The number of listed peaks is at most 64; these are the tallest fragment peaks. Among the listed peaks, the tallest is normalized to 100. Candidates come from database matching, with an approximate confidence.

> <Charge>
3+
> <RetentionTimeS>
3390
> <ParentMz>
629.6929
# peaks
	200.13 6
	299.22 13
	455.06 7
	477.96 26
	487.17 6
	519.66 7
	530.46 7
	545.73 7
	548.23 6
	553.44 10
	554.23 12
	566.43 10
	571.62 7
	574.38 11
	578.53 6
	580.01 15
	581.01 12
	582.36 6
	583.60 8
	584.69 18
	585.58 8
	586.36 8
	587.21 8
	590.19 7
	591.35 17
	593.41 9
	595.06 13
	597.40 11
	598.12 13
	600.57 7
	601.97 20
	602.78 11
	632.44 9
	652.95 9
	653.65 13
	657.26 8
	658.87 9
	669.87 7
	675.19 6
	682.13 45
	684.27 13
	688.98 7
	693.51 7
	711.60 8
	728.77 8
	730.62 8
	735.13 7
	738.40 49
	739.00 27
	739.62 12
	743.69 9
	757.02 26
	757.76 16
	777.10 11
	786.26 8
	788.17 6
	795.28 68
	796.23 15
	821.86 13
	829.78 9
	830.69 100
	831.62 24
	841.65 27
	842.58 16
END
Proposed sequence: NLAIIGHVDHGKSTLVGR (confidence 0.99)
Calculated mass: 1886.0486 Da | Neutral mass: 1886.057 Da
What each peak is:
- 200.13: a2
- 299.22: b3
- 477.96: y9(2+)
- 582.36: b6
- 584.69: y11(2+)
- 632.44: y6
- 653.65: y12(2+)
- 682.13: y13(2+)
- 738.40: y14(2+)
- 795.28: y15(2+)
- 830.69: y16(2+)

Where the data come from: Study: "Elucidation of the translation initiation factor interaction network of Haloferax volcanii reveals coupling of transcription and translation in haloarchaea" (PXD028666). The specimen is from Haloferax volcanii. Sample details: material: cytoplasmic extract, nickel affinity eluate; extract: His6-tag co-affinity isolation, tryptic digest. The digesting enzyme was trypsin. Precursors were fragmented using CID; instrument: LTQ Orbitrap Velos. Fragment masses are of low resolution, good to about 0.5 m/z.